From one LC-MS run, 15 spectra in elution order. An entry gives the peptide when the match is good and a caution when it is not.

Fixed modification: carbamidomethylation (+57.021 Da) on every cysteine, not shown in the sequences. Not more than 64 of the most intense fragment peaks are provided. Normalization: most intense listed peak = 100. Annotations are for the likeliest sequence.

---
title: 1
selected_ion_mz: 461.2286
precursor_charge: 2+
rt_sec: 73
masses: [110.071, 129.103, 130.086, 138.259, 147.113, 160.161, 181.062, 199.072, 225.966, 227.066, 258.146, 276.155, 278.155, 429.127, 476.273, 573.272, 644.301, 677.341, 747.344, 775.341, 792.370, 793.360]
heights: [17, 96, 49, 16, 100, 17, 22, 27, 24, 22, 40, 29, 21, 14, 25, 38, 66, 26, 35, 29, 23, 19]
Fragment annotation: none made
ID: no reliable match

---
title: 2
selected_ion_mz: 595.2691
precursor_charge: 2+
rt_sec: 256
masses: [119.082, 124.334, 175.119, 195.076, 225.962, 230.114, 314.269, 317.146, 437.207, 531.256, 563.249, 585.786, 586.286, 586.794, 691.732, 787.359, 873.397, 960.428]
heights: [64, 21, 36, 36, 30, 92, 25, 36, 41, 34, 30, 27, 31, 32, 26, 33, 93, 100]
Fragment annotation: none made
ID: not identified

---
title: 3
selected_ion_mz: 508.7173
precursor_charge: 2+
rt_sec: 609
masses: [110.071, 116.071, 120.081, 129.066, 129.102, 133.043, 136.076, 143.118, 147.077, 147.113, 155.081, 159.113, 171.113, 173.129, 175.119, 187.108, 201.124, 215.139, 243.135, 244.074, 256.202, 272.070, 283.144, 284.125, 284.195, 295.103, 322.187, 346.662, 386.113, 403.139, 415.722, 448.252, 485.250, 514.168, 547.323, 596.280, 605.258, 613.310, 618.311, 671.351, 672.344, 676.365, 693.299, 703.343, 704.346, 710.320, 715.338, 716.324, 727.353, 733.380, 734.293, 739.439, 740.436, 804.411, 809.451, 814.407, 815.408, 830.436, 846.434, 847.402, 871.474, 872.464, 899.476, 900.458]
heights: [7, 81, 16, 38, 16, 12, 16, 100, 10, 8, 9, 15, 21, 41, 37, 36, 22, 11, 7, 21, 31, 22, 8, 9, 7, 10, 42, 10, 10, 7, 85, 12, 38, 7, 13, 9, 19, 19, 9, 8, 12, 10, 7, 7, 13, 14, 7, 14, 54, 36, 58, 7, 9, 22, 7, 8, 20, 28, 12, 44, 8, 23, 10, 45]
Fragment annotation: 120.081 = immonium F | 133.043 = immonium C(cam) | 136.076 = immonium Y | 175.119 = y1+ | 272.070 = b2-H2O+ | 322.187 = y2+ | 386.113 = b3-H2O+ | 403.139 = CNQ internal | 485.250 = y3+ | 514.168 = b4-H2O+ | 596.280 = y4-NH3+ | 613.310 = y4+ | 710.320 = y5-NH3+ | 727.353 = y5+
ID: ECNQYFR
Posterior probability: 95%
Close rivals: none
Calculated monoisotopic mass: 1015.4182 Da

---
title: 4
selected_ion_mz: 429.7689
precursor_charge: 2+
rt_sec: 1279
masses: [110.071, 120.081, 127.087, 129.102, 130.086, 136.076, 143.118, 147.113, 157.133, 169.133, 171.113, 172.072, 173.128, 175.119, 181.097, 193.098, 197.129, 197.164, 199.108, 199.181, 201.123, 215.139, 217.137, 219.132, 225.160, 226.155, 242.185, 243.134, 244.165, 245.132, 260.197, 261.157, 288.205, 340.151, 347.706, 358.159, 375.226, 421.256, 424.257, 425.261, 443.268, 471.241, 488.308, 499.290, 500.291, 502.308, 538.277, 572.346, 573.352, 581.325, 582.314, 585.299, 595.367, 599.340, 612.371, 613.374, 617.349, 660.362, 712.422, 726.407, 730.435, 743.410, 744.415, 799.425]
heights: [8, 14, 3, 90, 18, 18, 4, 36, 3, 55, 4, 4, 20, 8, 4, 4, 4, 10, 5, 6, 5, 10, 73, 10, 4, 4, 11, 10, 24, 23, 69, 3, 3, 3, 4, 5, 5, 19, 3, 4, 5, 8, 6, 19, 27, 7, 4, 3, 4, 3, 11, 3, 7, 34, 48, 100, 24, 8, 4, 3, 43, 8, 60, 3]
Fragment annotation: 129.102 = y1-H2O+ | 130.086 = y1-NH3+ | 147.113 = y1+ | 225.160 = b2-NH3+ | 242.185 = b2+ | 260.197 = y2+ | 340.151 = ELD-H2O internal | 347.706 = b6-H2O++ | 358.159 = ELD internal | 375.226 = y3+ | 421.256 = parent-NH3++ | 471.241 = LELD internal | 488.308 = y4+ | 581.325 = b5-H2O+ | 582.314 = b5-NH3+ | 599.340 = b5+ | 617.349 = y5+ | 712.422 = b6+ | 730.435 = y6+
ID: KLELDLK
Posterior probability: 85%
Close rivals: KLELDIK (confidence 5%)
Calculated monoisotopic mass: 857.5222 Da

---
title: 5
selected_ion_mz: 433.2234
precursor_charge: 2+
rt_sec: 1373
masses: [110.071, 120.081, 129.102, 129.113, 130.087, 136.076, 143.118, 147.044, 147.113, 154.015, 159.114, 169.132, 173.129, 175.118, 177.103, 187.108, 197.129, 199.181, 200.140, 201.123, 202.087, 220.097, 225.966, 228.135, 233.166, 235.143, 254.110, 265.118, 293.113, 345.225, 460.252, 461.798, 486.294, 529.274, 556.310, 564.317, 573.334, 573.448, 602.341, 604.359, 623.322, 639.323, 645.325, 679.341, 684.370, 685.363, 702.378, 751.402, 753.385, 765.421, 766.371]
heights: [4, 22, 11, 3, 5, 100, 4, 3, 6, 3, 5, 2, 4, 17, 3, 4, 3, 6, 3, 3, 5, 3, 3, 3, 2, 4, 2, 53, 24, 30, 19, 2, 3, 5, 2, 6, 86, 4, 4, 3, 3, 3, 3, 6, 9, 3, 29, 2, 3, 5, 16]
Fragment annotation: 129.113 = immonium R | 136.076 = immonium Y | 175.118 = y1+ | 265.118 = a2+ | 293.113 = b2+ | 345.225 = y3+ | 460.252 = y4+ | 556.310 = y5-NH3+ | 573.334 = y5+ | 684.370 = y6-H2O+ | 702.378 = y6+
ID: YELDGLR
Posterior probability: 90%
Close rivals: none
Calculated monoisotopic mass: 864.4341 Da

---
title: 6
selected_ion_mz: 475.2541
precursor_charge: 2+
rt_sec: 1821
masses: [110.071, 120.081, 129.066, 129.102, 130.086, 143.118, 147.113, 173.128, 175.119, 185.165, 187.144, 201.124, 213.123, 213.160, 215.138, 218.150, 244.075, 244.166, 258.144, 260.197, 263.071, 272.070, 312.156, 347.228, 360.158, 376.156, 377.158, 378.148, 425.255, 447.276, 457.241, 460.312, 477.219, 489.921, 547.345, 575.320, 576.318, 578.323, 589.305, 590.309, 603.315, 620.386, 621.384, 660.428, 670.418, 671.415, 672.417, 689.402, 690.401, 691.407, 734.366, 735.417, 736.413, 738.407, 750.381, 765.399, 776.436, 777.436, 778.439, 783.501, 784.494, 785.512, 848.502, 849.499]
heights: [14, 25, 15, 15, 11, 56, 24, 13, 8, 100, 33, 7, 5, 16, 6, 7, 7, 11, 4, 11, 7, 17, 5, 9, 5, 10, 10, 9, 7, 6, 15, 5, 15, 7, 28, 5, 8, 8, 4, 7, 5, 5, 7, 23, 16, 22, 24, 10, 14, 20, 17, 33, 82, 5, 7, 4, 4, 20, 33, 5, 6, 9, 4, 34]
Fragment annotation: 129.102 = y1-H2O+ | 130.086 = y1-NH3+ | 147.113 = y1+ | 260.197 = y2+ | 272.070 = b2-H2O+ | 347.228 = y3+ | 460.312 = y4+ | 547.345 = y5+ | 660.428 = y6+
ID: ECISLSLK
Posterior probability: 90%
Close rivals: none
Calculated monoisotopic mass: 948.4950 Da

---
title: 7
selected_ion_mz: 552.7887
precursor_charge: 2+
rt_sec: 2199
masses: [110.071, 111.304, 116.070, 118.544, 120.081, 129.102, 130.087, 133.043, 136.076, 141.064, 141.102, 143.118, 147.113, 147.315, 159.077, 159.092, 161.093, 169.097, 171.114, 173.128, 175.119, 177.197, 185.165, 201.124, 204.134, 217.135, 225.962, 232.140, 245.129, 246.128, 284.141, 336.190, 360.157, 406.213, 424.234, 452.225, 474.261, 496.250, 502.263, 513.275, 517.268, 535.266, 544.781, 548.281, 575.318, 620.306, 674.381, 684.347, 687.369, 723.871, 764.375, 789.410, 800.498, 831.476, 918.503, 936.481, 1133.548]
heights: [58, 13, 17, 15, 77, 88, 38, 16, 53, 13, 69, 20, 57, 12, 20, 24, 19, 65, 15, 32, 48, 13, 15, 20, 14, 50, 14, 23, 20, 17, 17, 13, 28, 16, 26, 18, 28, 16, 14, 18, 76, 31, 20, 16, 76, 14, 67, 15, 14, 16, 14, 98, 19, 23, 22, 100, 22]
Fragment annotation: none made
ID: none found

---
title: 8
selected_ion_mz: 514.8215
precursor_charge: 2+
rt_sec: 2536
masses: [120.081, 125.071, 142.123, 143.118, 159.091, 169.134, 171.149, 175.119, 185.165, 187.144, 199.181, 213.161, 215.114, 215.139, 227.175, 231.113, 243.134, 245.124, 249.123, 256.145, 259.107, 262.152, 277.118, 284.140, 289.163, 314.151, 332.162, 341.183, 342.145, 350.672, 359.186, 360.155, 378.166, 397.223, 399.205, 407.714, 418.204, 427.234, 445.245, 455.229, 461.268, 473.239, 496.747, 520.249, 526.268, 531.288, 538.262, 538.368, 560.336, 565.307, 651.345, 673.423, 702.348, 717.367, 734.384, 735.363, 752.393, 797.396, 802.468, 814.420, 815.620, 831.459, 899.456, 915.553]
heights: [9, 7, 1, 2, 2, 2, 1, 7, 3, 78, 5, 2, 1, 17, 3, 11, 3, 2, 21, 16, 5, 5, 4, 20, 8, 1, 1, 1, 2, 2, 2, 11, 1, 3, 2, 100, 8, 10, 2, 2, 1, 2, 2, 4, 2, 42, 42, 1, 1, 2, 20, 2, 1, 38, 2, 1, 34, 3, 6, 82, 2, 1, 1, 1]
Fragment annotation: 199.181 = a2+ | 227.175 = b2+ | 461.268 = y4+ | 560.336 = y5+ | 673.423 = y6+ | 802.468 = y7+ | 915.553 = y8+
ID: ILEIVSNIK
Posterior probability: 65%
Close rivals: none
Probably co-isolated: EFTLEFSR, 2+, precursor 514.76. Ions: 175.119 = y1+ | 262.152 = y2+ | 277.118 = b2+ | 378.166 = b3+ | 538.262 = y4+ | 651.345 = y5+ | 752.393 = y6+ | 899.456 = y7+

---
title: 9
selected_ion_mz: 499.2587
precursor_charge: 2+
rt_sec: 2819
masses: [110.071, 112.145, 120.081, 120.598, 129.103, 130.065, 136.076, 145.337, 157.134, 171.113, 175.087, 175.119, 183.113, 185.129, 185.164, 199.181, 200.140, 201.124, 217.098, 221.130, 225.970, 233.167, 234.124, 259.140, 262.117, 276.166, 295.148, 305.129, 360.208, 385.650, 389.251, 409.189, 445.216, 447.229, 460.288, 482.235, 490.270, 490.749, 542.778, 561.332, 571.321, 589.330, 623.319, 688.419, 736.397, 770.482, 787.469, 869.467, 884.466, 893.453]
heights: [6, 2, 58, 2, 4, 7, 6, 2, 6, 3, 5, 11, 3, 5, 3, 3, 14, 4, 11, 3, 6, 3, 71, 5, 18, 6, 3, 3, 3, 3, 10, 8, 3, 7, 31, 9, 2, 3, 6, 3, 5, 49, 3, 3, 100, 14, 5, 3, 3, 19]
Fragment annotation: 120.081 = immonium F | 157.134 = AL-CO internal | 175.119 = y1+ | 185.129 = AL internal | 234.124 = a2+ | 259.140 = y2-NH3+ | 262.117 = b2+ | 276.166 = y2+ | 389.251 = y3+ | 409.189 = b3+ | 460.288 = y4+ | 490.749 = parent-NH3++ | 571.321 = y5-H2O+ | 589.330 = y5+ | 736.397 = y6+
ID: NFFEALTR
Posterior probability: 95%
Close rivals: none
Calculated monoisotopic mass: 996.5029 Da

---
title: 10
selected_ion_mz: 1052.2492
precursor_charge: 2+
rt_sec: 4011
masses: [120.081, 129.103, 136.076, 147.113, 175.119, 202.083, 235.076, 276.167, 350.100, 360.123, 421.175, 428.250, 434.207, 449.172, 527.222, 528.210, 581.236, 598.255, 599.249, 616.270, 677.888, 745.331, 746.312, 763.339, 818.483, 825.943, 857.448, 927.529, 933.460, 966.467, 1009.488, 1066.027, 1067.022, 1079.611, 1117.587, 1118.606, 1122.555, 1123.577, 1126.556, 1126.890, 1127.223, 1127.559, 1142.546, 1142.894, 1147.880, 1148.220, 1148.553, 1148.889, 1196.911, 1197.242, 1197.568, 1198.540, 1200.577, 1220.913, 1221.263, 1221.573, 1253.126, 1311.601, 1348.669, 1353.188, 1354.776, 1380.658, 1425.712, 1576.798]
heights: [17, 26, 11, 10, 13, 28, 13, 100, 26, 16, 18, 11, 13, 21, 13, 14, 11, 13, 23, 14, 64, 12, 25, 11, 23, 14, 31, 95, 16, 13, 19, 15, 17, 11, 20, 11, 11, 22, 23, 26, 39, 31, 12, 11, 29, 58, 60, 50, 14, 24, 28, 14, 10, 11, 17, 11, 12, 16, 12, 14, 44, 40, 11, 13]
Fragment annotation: none made
ID: no confident match

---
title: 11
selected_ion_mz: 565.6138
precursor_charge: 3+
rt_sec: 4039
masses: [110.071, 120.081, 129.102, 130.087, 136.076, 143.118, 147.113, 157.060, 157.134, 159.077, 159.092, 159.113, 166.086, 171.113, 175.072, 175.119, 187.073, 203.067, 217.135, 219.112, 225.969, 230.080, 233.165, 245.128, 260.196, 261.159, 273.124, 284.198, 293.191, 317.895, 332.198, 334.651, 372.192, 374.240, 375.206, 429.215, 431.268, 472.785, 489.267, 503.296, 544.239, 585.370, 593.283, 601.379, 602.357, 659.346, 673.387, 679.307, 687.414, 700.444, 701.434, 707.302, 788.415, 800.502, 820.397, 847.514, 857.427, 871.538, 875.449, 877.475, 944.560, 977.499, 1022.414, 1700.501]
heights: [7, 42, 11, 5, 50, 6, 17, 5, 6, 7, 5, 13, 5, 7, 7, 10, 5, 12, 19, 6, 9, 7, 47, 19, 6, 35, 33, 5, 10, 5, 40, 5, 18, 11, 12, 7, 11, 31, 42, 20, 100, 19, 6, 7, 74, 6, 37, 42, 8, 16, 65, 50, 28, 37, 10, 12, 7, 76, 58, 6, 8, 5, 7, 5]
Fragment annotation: none made
ID: no reliable match
A peptide near this m/z would explain some peaks: FLAVVVSALGR, 2+, precursor 566.35. Ions: 175.119 = y1+ | 261.159 = b2+ | 332.198 = b3+ | 431.268 = b4+ | 503.296 = y5+ | 701.434 = y7+ | 800.502 = y8+ | 871.538 = y9+

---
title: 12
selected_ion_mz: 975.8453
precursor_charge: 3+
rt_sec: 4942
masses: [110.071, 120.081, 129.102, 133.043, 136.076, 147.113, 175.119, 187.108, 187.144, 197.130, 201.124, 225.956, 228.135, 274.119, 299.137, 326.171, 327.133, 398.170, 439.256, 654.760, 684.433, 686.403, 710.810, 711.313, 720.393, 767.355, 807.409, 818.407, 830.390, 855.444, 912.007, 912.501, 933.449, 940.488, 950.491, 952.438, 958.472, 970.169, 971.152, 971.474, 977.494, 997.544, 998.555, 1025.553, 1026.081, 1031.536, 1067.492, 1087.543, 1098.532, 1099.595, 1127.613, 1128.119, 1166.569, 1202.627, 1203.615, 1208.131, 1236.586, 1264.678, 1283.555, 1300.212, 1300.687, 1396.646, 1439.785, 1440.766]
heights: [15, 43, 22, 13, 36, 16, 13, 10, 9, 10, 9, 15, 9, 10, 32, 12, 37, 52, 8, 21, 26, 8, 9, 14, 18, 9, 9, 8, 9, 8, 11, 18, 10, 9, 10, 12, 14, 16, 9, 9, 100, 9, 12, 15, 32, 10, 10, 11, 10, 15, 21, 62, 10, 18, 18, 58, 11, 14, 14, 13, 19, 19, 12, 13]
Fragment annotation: none made
ID: no peptide assigned

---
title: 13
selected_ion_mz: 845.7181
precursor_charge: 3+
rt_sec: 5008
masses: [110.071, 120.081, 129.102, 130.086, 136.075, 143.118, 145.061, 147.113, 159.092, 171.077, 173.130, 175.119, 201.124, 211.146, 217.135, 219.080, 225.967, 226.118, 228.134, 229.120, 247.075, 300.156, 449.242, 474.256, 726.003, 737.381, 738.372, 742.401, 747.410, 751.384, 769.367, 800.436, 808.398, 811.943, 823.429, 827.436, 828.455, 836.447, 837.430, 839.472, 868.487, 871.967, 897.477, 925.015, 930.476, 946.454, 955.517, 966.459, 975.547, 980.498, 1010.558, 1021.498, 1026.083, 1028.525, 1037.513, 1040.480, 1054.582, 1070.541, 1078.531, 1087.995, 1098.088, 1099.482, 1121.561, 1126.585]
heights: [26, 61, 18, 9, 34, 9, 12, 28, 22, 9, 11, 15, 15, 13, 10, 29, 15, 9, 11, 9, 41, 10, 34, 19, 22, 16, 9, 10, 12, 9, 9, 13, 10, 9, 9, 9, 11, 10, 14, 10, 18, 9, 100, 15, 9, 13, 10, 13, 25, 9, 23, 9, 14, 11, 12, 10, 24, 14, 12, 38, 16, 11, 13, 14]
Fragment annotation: none made
ID: no confident match

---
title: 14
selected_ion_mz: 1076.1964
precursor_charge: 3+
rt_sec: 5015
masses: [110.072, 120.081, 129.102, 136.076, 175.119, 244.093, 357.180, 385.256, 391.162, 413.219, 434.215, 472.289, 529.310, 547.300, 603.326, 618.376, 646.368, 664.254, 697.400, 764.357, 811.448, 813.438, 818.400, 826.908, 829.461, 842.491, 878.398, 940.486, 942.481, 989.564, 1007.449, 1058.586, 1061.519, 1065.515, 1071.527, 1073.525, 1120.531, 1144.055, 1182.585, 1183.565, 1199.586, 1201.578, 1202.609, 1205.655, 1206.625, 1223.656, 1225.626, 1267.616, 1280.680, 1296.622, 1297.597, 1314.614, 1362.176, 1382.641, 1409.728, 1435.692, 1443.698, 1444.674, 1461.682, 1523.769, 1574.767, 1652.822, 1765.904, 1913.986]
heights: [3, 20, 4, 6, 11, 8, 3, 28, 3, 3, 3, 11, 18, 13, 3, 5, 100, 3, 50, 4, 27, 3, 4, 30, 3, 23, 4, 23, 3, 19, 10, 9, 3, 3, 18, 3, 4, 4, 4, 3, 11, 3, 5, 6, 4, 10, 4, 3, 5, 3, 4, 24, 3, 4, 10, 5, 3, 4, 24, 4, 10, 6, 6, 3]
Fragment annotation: none made
ID: not identified

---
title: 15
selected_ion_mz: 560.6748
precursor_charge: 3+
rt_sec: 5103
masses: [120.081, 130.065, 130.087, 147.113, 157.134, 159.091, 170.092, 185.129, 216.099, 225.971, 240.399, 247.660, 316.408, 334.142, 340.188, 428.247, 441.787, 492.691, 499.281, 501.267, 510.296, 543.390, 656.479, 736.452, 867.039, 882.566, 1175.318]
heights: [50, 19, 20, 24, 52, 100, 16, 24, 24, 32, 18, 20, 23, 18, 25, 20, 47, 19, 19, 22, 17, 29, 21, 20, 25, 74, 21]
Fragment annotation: 130.087 = y1-NH3+ | 147.113 = y1+ | 157.134 = a2+ | 159.091 = immonium W | 185.129 = b2+ | 216.099 = TN internal | 340.188 = PEI internal | 441.787 = y8++ | 543.390 = y5+ | 656.479 = y6+ | 882.566 = y8+
ID: ALTNIVWPEIALLVK
Posterior probability: 90%
Close rivals: none
Calculated monoisotopic mass: 1679.0022 Da

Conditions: Organism(s): Scophthalmus maximus. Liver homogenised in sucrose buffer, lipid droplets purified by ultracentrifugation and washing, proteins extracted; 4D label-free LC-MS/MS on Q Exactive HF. Recorded for this sample: material: liver lipid droplets; time: 48 hours post-injection; treatment: PBS injection (control). For digestion, trypsin was used. Recorded with HCD fragmentation (instrument: Q Exactive HF).